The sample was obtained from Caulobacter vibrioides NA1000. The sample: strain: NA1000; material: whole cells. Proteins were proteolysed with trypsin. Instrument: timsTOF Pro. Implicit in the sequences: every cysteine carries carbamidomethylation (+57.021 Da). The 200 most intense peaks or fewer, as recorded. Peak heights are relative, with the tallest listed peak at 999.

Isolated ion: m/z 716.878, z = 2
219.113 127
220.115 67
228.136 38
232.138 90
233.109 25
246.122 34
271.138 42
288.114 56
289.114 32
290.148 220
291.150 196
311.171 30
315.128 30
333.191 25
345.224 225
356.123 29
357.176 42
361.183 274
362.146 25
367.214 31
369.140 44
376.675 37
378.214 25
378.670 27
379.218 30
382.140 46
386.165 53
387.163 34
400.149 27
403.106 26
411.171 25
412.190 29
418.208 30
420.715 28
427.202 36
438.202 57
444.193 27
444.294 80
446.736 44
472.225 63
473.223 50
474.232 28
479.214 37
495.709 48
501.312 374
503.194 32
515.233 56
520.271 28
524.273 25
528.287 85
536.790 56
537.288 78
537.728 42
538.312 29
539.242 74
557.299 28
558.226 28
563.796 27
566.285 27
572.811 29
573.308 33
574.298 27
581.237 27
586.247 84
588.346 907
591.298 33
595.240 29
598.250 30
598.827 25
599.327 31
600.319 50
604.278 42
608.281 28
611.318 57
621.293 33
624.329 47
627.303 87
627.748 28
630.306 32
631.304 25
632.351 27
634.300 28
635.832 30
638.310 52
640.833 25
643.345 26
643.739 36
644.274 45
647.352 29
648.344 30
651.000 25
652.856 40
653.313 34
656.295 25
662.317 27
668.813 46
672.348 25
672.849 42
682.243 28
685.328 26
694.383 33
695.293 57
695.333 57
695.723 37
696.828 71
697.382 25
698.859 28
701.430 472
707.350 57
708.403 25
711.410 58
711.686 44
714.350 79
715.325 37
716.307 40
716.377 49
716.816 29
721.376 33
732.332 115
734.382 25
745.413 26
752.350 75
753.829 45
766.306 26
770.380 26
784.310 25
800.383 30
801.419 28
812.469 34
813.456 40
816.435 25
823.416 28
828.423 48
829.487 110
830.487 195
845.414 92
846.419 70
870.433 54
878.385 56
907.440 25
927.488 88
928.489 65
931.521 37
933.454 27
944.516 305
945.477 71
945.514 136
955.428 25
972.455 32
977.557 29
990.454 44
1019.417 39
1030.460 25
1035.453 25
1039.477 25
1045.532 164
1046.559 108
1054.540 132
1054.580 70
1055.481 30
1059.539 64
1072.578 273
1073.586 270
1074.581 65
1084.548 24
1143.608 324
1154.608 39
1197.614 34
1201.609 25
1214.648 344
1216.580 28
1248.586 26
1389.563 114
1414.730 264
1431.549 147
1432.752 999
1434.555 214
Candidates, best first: {"FAAAQDQLSGVLGR": 0.99}
Modified residues: none
Elemental formula: C62H101N19O20
Explained intensity: 50%
Cleavages seen: 12 of 13
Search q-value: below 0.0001
Source protein: LemA protein (CCNA_03568, A0A0H3CDF3)
Species: Caulobacter vibrioides
Order not shown by the fragments: G13-R14
Fragment annotation: 232.138: y2; 345.224: y3; 444.294: y4; 501.312: y5; 588.346: y6; 701.430: y7; 829.487: y8; 944.516: y9; 1072.578: y10; 536.790: y10++; 1143.608: y11; 1214.648: y12; 643.345: y13++; 219.113: b2; 290.148: b3; 361.183: b4; 604.278: b6; 732.332: b7; 845.414: b8; 1201.609: b12; 812.469: y8-NH3; 927.488: y9-NH3; 563.796: y11-NH3++; 1197.614: y12-NH3; 598.827: y12-H2O++; 333.191: a4; 1432.752: precursor; 271.138: internal AAQ; 315.128: internal AQD; 357.176: internal DQL; 386.165: internal AAQD; 599.327: y12-H2O++ isotope; 846.419: b8 isotope; 928.489: y9-NH3 isotope; 945.514: y9 isotope; 1073.586: y10 isotope; 1074.581: y10 2nd isotope